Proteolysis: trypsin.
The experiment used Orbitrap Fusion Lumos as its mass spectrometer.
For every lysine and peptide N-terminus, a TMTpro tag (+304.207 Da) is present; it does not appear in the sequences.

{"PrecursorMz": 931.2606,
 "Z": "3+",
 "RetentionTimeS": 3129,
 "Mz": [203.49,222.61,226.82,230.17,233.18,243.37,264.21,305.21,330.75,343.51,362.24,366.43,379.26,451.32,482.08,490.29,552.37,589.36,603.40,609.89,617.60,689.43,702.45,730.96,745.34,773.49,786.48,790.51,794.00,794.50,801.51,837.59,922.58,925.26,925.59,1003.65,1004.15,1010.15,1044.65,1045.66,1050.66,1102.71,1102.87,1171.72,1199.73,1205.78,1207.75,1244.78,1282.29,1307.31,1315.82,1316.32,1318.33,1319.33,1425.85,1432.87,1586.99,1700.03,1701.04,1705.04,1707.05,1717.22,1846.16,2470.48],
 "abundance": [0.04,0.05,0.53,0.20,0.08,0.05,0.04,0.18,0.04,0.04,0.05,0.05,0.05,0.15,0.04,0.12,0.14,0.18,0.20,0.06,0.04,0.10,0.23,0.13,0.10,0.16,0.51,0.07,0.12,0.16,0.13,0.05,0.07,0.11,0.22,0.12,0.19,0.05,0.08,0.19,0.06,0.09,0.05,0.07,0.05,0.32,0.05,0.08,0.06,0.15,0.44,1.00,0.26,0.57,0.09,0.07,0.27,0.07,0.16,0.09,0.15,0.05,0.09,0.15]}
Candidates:
1) GQVLAKPGTIKPHTK	confident
PTMs: only the fixed ones
Formula: C103[13C]28H223N25[15N]8O31
Calculated monoisotopic mass: 2790.7590 Da
Mass error: +0.3 ppm
Precursor neutral mass: 2790.760 Da
Stretches of unproven order: P7-T9
Peak labels: intact tag 305.21, b(1) 362.24, y(1) 451.32, b(2) 490.29, y(2) 552.37, b(3) 589.36, b(6)++ 603.40, y(5)++ 609.89, y(3) 689.43, b(4) 702.45, b(9)++ 730.96, b(5) 773.49, y(4) 786.48, y(9)++ 794.00, y(9)++ 13C 794.50, int(PGTIK) 801.51, p-H2O+++ 925.26, p-NH3+++ 925.59, b(11)++ 1003.65, b(11)++ 13C 1004.15, y(10)++ 1010.15, y(11)++ 1045.66, b(6) 1205.78, y(9) 1586.99